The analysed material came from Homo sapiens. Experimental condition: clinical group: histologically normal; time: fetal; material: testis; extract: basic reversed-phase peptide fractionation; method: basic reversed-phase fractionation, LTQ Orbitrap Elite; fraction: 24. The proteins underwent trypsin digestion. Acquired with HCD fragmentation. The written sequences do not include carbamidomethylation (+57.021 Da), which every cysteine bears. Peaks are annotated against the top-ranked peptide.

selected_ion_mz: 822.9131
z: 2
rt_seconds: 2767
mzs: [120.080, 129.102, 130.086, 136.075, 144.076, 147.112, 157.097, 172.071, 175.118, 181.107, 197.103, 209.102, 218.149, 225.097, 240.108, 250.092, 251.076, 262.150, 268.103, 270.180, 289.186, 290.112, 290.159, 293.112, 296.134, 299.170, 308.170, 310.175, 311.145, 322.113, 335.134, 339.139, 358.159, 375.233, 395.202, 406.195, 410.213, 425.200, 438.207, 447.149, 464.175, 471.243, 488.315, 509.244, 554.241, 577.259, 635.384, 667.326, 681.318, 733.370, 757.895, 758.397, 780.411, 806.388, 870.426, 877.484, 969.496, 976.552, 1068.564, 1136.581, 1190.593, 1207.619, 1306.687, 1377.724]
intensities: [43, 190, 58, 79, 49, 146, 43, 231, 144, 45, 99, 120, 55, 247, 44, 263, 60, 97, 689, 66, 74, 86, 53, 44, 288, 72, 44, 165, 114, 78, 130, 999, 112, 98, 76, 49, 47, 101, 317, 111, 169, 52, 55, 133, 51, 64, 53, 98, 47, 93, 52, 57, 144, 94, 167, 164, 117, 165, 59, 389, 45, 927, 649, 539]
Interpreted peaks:
- 175.118: y1 +R
- 262.150: y2 +S
- 375.233: y3 +I
- 488.315: y4 +I
- 635.384: y5 +F
- 877.484: y7 +NQ
- 976.552: y8 +V
- 1136.581: y9 +C
- 1207.619: y10 +A
- 1306.687: y11 +V
- 1377.724: y12 +A
- 757.895: y13²⁺ +H
- 268.103: b2 +[Carbamyl]-SH
- 339.139: b3 +A
- 438.207: b4 +V
- 509.244: b5 +A
- 1190.593: y10-NH3
- 250.092: b2-H2O
- 240.108: a2
- 311.145: a3
- 410.213: a4
- 181.107: internal HA-CO
- 209.102: internal HA
- 308.170: internal HAV
- 120.080: F immonium
- 758.397: y13²⁺ M+1
Sequence: [Carbamyl]-SHAVACVNQFIISR
Est. probability: 99%
Alternative assignments: none in contention
Monoisotopic mass: 1643.8202 Da
Intensity explained: 62%
Cleavages seen: 12 of 13
Neutral mass: 1643.812 Da